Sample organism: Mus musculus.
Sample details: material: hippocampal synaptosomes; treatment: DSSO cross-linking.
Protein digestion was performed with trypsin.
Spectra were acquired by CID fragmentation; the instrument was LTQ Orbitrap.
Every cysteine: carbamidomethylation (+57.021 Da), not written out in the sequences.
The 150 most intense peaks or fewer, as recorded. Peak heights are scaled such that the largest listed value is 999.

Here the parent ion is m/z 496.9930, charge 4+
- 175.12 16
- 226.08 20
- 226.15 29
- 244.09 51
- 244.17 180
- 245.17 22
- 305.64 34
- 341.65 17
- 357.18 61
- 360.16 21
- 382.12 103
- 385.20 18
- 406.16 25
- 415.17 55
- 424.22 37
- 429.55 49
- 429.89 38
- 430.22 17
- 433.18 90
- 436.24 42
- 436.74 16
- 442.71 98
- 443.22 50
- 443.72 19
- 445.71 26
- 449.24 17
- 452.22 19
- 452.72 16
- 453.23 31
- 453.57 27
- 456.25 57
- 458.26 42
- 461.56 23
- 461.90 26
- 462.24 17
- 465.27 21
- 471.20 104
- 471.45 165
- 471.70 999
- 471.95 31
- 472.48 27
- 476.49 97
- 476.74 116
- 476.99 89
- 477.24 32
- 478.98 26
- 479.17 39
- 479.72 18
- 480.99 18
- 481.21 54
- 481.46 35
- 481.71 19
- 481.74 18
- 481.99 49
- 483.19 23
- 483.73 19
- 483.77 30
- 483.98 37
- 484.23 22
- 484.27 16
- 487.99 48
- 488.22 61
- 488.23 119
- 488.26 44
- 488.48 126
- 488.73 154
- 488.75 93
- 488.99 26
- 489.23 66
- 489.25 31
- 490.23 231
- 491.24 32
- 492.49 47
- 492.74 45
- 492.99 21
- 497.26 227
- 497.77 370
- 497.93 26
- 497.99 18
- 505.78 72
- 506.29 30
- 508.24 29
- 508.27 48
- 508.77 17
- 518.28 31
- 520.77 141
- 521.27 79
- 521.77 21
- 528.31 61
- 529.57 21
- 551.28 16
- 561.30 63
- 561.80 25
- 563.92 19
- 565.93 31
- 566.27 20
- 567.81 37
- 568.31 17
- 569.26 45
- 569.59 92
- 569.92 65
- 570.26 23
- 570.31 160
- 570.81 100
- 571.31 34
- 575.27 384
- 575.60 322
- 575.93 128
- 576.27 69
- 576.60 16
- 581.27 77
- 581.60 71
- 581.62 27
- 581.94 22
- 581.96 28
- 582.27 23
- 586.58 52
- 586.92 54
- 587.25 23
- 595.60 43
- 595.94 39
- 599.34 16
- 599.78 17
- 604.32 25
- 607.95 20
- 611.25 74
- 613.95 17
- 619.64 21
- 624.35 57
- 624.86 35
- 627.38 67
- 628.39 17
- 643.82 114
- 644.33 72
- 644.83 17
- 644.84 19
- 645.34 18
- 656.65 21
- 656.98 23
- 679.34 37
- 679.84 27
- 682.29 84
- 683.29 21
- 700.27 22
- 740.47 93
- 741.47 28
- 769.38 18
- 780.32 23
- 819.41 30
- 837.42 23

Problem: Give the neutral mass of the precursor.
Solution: A neutral mass of 1983.943 Da follows from (m/z − 1.00728) × 4.

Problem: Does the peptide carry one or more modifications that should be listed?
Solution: Reportable modification: yes; oxidation on M7.

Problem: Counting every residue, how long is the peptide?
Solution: Peptide length = 18 residues.

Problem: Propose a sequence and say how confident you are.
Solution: QNNRDAM[Oxidation]ELKPNGGAEPK
Chance of being right: 0.99

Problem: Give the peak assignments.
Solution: 244.17 -> y2, 570.31 -> y11(2+), 643.82 -> y12(2+), 570.81 -> y11(2+) 13C, 682.29 -> b6-NH3, 581.27 -> b16(3+), 611.25 -> b5-NH3, 644.33 -> y12(2+) 13C, 505.78 -> y10(2+), 581.60 -> b16(3+) 13C, 561.30 -> y11-H2O(2+), 415.17 -> b7-NH3(2+), 429.55 -> y12(3+), 492.49 -> parent-H2O(4+), 492.74 -> parent-NH3(4+), 429.89 -> y12(3+) 13C, 679.34 -> y13(2+), 571.31 -> y11(2+) 13C2, 305.64 -> b5-H2O(2+), 453.23 -> y13(3+), 506.29 -> y10(2+) 13C, 226.15 -> y2-H2O, 581.96 -> y16(3+) 13C, 679.84 -> y13(2+) 13C, 581.62 -> y16(3+), 453.57 -> y13(3+) 13C, 561.80 -> y11-H2O(2+) 13C, 582.27 -> b16(3+) 13C3, 581.94 -> b16(3+) 13C2, 245.17 -> y2 13C, 492.99 -> parent-NH3(4+) 13C, 619.64 -> y17(3+), 683.29 -> b6-NH3 13C, 226.08 -> b2-NH3, 385.20 -> y8(2+), 769.38 -> y8, 480.99 -> parent-CH4SO(4+), 430.22 -> y12(3+) 13C2, 449.24 -> y9(2+), 644.83 -> y12(2+) 13C2, 341.65 -> b6-NH3(2+), 599.78 -> b10-H2O(2+)